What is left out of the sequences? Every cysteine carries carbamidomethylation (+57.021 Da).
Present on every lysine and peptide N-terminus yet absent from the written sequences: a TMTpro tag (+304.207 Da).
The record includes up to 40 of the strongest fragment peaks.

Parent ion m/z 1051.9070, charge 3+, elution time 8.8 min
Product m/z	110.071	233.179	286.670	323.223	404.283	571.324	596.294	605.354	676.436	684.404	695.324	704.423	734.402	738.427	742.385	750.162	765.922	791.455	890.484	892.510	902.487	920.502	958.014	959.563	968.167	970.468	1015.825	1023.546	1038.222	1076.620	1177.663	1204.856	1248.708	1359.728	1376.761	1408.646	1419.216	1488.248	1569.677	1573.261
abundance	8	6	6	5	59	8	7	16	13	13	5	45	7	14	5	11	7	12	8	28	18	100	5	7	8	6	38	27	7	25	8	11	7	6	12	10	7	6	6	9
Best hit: HELLLGAGSGPGAGQQQATPGALLQAGPPR
Match confidence: 90%
Alternatives: none found
Modified residues: only the fixed ones
Calculated monoisotopic mass: 3152.7015 Da
Precursor error: -0.7 ppm
Explained intensity: 18%
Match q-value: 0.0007
Protein match: U5 small nuclear ribonucleoprotein 40 kDa protein (SNRNP40, Q96DI7)
Location: 22-51
Residues whose order the peaks leave open: H1-E2, L4-G10, P11-Q16, P20-L23, L24-R30
Peaks accounted for: 110.071 -> imm. H, 571.324 -> b2, 684.404 -> b3, 738.427 -> y7, 958.014 -> y20²⁺, 1076.620 -> y11, 1177.663 -> y12, 1248.708 -> y13, 1359.728 -> y14-NH3, 1376.761 -> y14

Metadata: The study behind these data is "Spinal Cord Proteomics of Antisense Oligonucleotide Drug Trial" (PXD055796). Sample from Homo sapiens. Sample details: run type: fraction series; material: spinal cord tissue; extract: high-pH reversed-phase peptide fraction; fraction: 06. Cleavage enzyme: trypsin. The fragmentation method was HCD, and the measurements were made on Orbitrap Astral.